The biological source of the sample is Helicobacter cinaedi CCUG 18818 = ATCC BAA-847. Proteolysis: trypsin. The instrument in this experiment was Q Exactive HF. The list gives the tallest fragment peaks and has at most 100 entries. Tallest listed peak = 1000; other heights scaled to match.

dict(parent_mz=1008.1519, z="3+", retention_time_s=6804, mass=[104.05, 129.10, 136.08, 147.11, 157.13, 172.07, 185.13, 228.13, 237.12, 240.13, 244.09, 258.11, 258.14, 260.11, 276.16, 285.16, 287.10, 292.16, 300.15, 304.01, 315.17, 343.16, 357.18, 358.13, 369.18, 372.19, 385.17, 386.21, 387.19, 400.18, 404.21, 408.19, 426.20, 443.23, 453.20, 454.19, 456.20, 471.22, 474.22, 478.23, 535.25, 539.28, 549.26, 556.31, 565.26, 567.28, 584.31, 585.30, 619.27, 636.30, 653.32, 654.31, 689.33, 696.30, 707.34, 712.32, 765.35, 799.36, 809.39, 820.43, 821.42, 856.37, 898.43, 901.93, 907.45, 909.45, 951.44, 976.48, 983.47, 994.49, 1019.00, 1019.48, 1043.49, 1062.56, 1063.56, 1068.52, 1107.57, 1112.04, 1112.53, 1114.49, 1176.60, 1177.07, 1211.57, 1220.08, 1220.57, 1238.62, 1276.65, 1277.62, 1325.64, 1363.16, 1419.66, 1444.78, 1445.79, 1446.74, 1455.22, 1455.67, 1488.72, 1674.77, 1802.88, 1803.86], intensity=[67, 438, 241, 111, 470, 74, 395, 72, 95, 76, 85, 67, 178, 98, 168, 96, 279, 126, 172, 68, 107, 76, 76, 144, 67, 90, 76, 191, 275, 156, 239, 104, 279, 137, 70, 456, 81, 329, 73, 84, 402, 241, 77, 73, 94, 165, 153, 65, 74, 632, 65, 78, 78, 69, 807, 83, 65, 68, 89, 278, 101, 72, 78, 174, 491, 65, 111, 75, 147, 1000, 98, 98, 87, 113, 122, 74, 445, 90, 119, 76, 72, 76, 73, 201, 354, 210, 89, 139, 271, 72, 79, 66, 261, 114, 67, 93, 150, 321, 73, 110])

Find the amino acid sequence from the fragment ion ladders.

The precursor has m/z 1008.1519 and charge 3+, which gives a neutral mass of 3021.434 Da.

y ladder, starting at 19.018 for water plus a proton, read from the C-terminus:
y1 147.11: +128.09 = K
y2 276.16: +129.05 = E
y3 404.21: +128.05 = Q
y4 535.25: +131.04 = M
y5 636.30: +101.05 = T
y6 707.34: +71.04 = A
y7 820.43: +113.09 = L/I
y8 907.45: +87.02 = S
y9 994.49: +87.04 = S
y10 1107.57: +113.08 = L/I
y11 1238.62: +131.05 = M
y12 1325.64: +87.02 = S
y13 1488.72: +163.08 = Y
y15 1674.77: +186.05 = a gap that fits A + D, or E + G (order open)
y16 1802.88: +128.11 = K
The whole peptide (MH+) lies 1219.56 above the last y ion, matching residues not identified by this step

For the b series, read from the N-terminus and start from a proton (1.007):
b2 185.13: +184.12 = a gap that fits A + L/I (order open)
b3 300.15: +115.02 = perhaps D
b4 357.18: +57.03 = G
b5 471.22: +114.04 = N
b6 584.31: +113.09 = L/I
b ion 1220.57: +636.26 = residues not identified by this step

The steps fix [gap 184.12][gap 115.02]GNL[gap 636.26]K[gap 186.05]YSMLSSLATMQEK, where a mass stands for residues that they leave open. L = Leu or Ile.

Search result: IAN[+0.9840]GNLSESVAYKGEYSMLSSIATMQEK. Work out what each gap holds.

IA accounts for the 184.12 gap (calc. 184.121).
N[+0.9840] accounts for the 115.02 gap (calc. 115.027).
SESVAY accounts for the 636.26 gap (calc. 636.276).
GE accounts for the 186.05 gap (calc. 186.064).
Its calculated mass is 3021.431 Da, and the precursor gives 3021.434.

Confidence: 0.99
Annotated peaks: y1 = 147.11, y2 = 276.16, y3 = 404.21, y4 = 535.25, y5 = 636.30, y6 = 707.34, y7 = 820.43, y8 = 907.45, y9 = 994.49, y10 = 1107.57, y11 = 1238.62, y12 = 1325.64, y13 = 1488.72, y14 2+ = 809.39, y15 = 1674.77, y16 = 1802.88, y16 2+ = 901.93, y17 2+ = 983.47, y18 2+ = 1019.00, y19 2+ = 1068.52, y20 2+ = 1112.04, y22 2+ = 1220.08, y26 2+ = 1419.66, b2 = 185.13, b3 = 300.15, b4 = 357.18, b5 = 471.22, b6 = 584.31, b12 = 1220.57, y1-H2O = 129.10, y2-H2O = 258.14, y3-H2O = 386.21, y3-NH3 = 387.19, y6-H2O = 689.33, y9-H2O = 976.48, y22-NH3 2+ = 1211.57, b5-H2O = 453.20, b5-NH3 = 454.19, b6-NH3 = 567.28, b7-H2O = 653.32, b7-NH3 = 654.31, a2 = 157.13, a5 = 443.23, int. GN = 172.07, int. NL = 228.13, int. AN[+0.9840]G = 244.09, int. QE = 258.11, int. MQ = 260.11, int. GNL = 285.16, int. N[+0.9840]GN = 287.10, int. YK = 292.16, int. NLS = 315.17, int. AN[+0.9840]GN = 358.13, int. GNLS = 372.19, int. N[+0.9840]GNL = 400.18, imm. M = 104.05, imm. Y = 136.08